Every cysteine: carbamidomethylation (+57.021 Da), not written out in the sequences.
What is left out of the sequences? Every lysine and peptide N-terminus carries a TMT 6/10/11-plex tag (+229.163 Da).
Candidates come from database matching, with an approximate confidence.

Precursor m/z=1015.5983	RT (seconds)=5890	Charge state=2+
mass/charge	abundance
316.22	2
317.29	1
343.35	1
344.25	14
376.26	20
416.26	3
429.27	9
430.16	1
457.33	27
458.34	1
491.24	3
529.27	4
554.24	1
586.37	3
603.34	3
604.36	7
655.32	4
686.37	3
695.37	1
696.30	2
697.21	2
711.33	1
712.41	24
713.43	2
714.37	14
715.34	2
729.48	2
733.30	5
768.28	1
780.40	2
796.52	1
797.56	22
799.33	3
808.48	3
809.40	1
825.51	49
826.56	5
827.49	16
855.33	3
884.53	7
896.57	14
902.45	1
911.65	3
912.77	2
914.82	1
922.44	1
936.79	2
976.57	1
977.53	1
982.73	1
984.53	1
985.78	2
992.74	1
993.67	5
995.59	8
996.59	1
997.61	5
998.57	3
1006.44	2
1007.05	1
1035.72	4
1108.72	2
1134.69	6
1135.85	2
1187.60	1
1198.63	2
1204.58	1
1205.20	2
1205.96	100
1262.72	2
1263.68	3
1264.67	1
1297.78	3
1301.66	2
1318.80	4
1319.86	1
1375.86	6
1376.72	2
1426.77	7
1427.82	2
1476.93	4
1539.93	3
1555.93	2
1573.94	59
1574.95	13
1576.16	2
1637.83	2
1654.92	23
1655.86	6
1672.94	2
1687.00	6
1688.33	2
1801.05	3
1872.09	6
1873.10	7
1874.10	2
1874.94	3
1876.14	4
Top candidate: NLPTGIPIVYELDK
Est. probability: 0.99
Other possibilities: nothing close
Modified residues: only the fixed ones
Precursor error: -2.2 ppm
Measured neutral mass: 2029.182 Da
Order not fixed by the main ion series: P7-I8
Explained peaks: 1573.94: y12; 825.51: b6; 457.33: b2; 712.41: b5; 1654.92: b13; 797.56: a6; 376.26: y1; 344.25: b1; 896.57: y5; 1574.95: y12+i; 429.27: a2; 995.59: y6; 604.36: y3; 1426.77: b11; 1655.86: b13+i; 1375.86: y10; 1134.69: b9; 1687.00: y13; 733.30: y4; 826.56: b6+i; 1035.72: b8; 655.32: b4; 1318.80: y9; 1476.93: y11; 1297.78: b10; 1539.93: b12; 808.48: b6-17; 586.37: y3-18; 491.24: y2; 603.34: y8^2; 1555.93: y12-18; 1376.72: y10+i; 1427.82: b11+i; 1637.83: b13-17; 713.43: b5+i; 1135.85: b9+i; 458.34: b2+i; 809.40: b6-17+i; 996.59: y6+i; 1319.86: y9+i

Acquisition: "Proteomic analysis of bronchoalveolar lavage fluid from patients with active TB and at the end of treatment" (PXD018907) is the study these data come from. This one is from Homo sapiens. Sample conditions: material: bronchoalveolar lavage fluid supernatant; mixed groups: active TB pretreatment and end of treatment in one TMT set; extract: albumin and IgG depleted, C18 StageTip fractionated peptides; fraction: fraction 7. Peptides were generated by digestion with trypsin. MS2 spectra: CID, acquired on Orbitrap Fusion Lumos. Fragments were measured at unit resolution, so match them within 0.5 m/z.